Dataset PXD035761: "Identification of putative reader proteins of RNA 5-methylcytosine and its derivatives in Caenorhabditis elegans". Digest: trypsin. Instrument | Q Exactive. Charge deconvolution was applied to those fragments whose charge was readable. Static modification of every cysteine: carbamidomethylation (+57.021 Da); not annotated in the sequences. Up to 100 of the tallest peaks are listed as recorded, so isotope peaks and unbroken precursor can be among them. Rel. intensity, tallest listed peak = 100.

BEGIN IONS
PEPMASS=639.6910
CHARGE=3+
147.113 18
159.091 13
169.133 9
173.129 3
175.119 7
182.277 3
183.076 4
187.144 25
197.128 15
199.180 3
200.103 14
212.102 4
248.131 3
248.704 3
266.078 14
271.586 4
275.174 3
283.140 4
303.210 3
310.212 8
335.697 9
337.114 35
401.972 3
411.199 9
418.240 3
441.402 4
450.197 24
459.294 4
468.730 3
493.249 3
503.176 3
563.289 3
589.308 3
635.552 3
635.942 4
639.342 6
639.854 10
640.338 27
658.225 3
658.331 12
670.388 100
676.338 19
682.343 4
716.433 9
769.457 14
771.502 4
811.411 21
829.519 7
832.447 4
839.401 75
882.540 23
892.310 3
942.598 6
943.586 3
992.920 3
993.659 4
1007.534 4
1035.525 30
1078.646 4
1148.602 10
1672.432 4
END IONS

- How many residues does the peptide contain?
  It contains 18 residues.

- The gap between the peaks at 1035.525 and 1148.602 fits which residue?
  Observed 113.077, residue mass 113.084, matched to leucine or isoleucine (L/I).

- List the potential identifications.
  RFEGVSYPVLVPNAAGLK, probability 0.99

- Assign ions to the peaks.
  y7: 670.39
b7: 839.40
b9: 1035.53
y9: 882.54
a7: 811.41
b6: 676.34
y1: 147.11
PV internal: 197.13
y8: 769.46
AAG internal: 200.10
b6-H2O: 658.33
b10: 1148.60
b7-H2O++: 411.20
y7++: 335.70
PV-CO internal: 169.13
PVL internal: 310.21
PNA internal: 283.14
a9: 1007.53
y11: 1078.65
PN internal: 212.10
y5: 459.29
b8++: 468.73
b5: 589.31

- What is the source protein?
  hydroxymethylglutaryl-CoA lyase (CELE_Y71G12B.10, Q95XN1), residues 83 to 100.

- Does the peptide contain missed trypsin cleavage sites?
  1 missed, following R1.